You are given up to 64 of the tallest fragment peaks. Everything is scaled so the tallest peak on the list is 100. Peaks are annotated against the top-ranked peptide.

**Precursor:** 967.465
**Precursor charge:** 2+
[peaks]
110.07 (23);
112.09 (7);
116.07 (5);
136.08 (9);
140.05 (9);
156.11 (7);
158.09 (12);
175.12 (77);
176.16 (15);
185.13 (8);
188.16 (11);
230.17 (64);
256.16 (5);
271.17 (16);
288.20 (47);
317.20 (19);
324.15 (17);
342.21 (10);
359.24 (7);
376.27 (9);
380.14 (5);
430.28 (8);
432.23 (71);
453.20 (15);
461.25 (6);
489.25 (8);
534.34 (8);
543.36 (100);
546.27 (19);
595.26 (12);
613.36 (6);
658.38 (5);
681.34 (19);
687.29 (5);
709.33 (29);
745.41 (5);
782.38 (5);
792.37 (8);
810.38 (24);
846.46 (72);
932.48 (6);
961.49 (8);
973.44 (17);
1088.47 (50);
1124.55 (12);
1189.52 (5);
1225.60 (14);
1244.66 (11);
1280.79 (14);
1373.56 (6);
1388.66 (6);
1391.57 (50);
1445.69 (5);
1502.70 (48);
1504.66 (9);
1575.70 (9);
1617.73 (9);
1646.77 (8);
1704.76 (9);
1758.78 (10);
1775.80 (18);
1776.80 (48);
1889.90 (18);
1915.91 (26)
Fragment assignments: 175.12 = y1, 288.20 = y2, 359.24 = y3, 430.28 = y4, 543.36 = y5, 658.38 = y6, 745.41 = y7, 846.46 = y8, 961.49 = y9, 1124.55 = y10, 1225.60 = y11, 1388.66 = y12, 1445.69 = y13, 1502.70 = y14, 1617.73 = y15, 317.20 = b1, 432.23 = b2, 489.25 = b3, 546.27 = b4, 709.33 = b5, 810.38 = b6, 973.44 = b7, 1088.47 = b8, 1189.52 = b9, 1391.57 = b11, 1504.66 = b12, 1575.70 = b13, 158.09 = y1-NH3, 271.17 = y2-NH3, 342.21 = y3-NH3, 792.37 = b6-H2O, 1373.56 = b11-H2O, 461.25 = a3, 681.34 = a5, 782.38 = a6, 185.13 = LA internal, 256.16 = LAA internal, 380.14 = TYD internal, 112.09 = Imm-R-NH3, 136.08 = Imm-Y, 230.17 = whole tag
Call: (tmt)-SDGGYTYDTSDLAALR
Certainty: 0.99
Modified residues: a TMT 6/10/11-plex tag on the N-terminus | Molecular formula: C80[13C]4H129N20[15N]O31 | Theoretical neutral mass: 1932.9268 Da | Matched intensity: 75% | Cleavages seen: 15 of 15 | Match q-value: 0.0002

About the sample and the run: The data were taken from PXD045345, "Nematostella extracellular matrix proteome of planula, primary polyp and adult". Sample species: Nematostella vectensis. Conditions of this sample: material: decellularized mesoglea (extracellular matrix). The peptides come from proteins digested with trypsin. The spectra were recorded on Q Exactive.